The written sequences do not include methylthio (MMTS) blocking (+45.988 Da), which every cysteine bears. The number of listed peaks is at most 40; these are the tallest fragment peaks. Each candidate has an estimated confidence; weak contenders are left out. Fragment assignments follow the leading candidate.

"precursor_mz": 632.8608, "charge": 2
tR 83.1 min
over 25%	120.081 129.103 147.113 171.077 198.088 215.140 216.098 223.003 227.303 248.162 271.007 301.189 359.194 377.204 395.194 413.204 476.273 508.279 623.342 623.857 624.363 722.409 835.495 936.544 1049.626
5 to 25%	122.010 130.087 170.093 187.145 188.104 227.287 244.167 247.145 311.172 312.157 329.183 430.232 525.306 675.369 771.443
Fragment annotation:
147.113: y1+ +K
248.162: y2+ +T
377.204: y3+ +E
476.273: y4+ +V
623.342: y5+ +F
722.409: y6+ +V
835.495: y7+ +L
936.544: y8+ +T
1049.626: y9+ +L
216.098: b2+ +QS
329.183: b3+ +L
430.232: b4+ +T
129.103: y1-H2O+
130.087: y1-NH3+
359.194: y3-H2O+
198.088: b2-H2O+
311.172: b3-H2O+
312.157: b3-NH3+
413.204: b4-NH3+
771.443: b7-H2O+
188.104: a2+
301.189: a3+
623.857: precursor-H2O++
187.145: LT-CO internal
215.140: LT internal
247.145: VF internal
120.081: F immonium
624.363: precursor-H2O++ isotope
Likeliest peptide: QSLTLVFVETK
Posterior probability: 99%
Not ruled out: n/a
Mods: none
Elemental formula: C58H97N13O18
Share of listed intensity explained: 78%
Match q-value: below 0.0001
Neutral mass: 1263.707 Da
Residues whose order the peaks leave open: Q1-S2

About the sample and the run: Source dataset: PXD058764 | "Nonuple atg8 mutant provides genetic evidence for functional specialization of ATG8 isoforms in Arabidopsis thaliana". The sample under study is from Arabidopsis thaliana. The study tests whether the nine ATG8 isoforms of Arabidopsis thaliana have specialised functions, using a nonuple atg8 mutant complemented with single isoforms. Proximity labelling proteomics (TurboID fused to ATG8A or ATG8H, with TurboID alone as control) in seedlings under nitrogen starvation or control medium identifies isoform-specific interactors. Recorded for this sample: strain: Col-0; material: seedlings, 7-day-old; extract: streptavidin pull-down of biotinylated proteins, on-bead trypsin digest. Digest: trypsin. MS2 spectra: HCD, acquired on Orbitrap Exploris 480.